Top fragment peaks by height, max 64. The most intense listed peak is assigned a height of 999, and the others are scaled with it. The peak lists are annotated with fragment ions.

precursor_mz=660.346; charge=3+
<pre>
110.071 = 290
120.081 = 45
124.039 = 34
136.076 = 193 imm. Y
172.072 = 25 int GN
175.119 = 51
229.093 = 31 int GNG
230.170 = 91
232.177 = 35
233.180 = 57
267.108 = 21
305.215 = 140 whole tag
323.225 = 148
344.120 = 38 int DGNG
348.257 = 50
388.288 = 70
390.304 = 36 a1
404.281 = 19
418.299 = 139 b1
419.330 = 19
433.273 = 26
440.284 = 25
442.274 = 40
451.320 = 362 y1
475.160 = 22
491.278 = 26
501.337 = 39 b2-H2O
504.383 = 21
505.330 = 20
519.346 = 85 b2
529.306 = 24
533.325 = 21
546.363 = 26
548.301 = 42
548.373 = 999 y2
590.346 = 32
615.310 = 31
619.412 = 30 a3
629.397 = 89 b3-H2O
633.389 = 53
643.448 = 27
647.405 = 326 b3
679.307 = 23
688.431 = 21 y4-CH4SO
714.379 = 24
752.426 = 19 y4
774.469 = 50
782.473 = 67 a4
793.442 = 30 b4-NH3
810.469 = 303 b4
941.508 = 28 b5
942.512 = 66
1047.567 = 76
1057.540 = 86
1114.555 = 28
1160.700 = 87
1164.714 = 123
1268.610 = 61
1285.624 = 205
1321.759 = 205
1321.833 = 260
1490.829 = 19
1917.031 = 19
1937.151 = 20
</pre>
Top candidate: (tmtpro)-LTQYMDGNGM(ox)PK(tmtpro) (near certain)
Monoisotopic mass: 1978.0149 Da | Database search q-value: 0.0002 | Species: Rattus norvegicus

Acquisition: Sample organism: Rattus norvegicus. Conditions of this sample: material: hippocampus; time: aged (70 weeks old at start); tmt mix: ethanol gavage and water gavage rats; fraction: 7. The proteins were cleaved with trypsin. Measurements were performed with Q Exactive HF as the instrument.